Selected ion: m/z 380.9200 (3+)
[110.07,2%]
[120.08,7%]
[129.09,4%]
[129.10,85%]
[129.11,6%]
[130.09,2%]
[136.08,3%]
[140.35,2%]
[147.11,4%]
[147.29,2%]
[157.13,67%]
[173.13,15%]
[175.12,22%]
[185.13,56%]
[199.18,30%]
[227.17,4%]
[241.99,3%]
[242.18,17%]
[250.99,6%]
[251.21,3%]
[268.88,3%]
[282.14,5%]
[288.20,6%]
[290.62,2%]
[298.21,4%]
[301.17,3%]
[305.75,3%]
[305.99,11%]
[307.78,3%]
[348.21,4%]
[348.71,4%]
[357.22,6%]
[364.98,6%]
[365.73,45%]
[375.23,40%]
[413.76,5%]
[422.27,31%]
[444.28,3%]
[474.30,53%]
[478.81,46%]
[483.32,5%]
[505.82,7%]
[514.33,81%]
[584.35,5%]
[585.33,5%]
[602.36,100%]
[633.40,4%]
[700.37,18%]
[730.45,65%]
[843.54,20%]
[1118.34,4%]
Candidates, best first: {"LALLKQVSIR": 0.99}
Modifications: none
Theoretical neutral mass: 1139.7390 Da
Error: -0.8 ppm
Explained intensity: 76%
Bonds covered: 9 of 9
Order not shown by the fragments: none
Marked peaks: y5 (602.36) | y9++ (514.33) | a2 (157.13) | y6 (730.45) | b2 (185.13) | y4 (474.30) | y8++ (478.81) | y6++ (365.73) | y3 (375.23) | y7++ (422.27) | int. LL-CO (199.18) | y1 (175.12) | y7 (843.54) | int. LK (242.18) | y9-NH3++ (505.82) | y2 (288.20) | y7-NH3++ (413.76) | y5-H2O (584.35) | int. LLKQ (483.32) | b3 (298.21) | int. LL (227.17)

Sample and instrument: The biological source of the sample is Homo sapiens. The protein sample was treated with trypsin for digestion. Precursor fragmentation: HCD.